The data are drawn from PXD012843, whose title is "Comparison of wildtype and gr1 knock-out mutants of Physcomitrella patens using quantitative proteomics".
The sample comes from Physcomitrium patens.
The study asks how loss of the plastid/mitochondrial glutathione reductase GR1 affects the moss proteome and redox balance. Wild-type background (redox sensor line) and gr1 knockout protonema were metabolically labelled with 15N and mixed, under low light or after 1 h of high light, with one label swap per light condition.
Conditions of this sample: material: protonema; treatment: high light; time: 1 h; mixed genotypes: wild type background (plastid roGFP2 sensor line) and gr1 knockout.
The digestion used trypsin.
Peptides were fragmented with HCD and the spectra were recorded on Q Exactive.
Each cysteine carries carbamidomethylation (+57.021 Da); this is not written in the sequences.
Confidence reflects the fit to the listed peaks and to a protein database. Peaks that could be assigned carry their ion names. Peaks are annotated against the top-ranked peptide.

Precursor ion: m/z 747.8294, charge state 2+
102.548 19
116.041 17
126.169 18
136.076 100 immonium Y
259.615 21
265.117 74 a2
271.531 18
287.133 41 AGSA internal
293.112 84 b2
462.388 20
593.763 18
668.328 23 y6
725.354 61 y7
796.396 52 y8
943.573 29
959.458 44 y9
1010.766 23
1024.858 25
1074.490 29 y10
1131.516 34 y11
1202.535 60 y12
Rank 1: YEAGDYAGSATAYR
Chance of being right: 99%
Modified residues: none; Chemical formula: C65H91N17O24; Error: +1.3 ppm; Matched intensity: 74%; Cleavages seen: 7 of 13; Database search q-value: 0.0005; Source protein: Uncharacterized protein (LOC112282900, A0A2K1KKA6); Location: 305-318; Protein's organism: Physcomitrium patens; Neutral mass: 1493.644 Da; Residues whose order the peaks leave open: Y1-E2, S9-R14